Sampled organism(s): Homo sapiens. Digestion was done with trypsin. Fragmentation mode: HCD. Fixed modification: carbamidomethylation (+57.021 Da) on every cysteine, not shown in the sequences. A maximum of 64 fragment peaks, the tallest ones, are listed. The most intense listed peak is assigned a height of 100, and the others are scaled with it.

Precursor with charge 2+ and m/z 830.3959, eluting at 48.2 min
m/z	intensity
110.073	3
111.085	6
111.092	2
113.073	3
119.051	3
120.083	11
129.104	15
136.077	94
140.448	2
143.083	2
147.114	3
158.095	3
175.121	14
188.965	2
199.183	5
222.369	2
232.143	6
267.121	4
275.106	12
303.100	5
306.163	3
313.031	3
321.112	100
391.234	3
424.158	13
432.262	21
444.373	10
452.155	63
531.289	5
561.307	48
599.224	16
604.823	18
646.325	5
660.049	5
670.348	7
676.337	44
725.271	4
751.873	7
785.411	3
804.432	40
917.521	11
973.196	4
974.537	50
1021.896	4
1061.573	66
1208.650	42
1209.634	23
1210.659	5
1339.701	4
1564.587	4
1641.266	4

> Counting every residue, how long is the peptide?
14 residues.

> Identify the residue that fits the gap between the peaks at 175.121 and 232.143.
Peak-to-peak difference 57.022; matches glycine (G), residue mass 57.021.

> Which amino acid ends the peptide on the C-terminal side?
It is arginine (R).

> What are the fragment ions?
175.121 y1+ +R | 232.143 y2+ +G | 432.262 y4+ +TV | 561.307 y5+ +E | 676.337 y6+ +D | 804.432 y7+ +K | 917.521 y8+ +L | 974.537 y9+ +G | 1061.573 y10+ +S | 531.289 y10++ | 1208.650 y11+ +F | 604.823 y11++ | 1339.701 y12+ +M | 670.348 y12++ | 751.873 y13++ +Y | 321.112 b2+ +(ac)-DY | 452.155 b3+ +M | 599.224 b4+ +F | 158.095 y1-NH3+ | 303.100 b2-H2O+ | 725.271 b6-H2O+ | 424.158 a3+ | 120.083 imm F | 136.077 imm Y

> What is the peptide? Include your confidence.
(ac)-DYMFSGLKDETVGR
ID confidence: 99%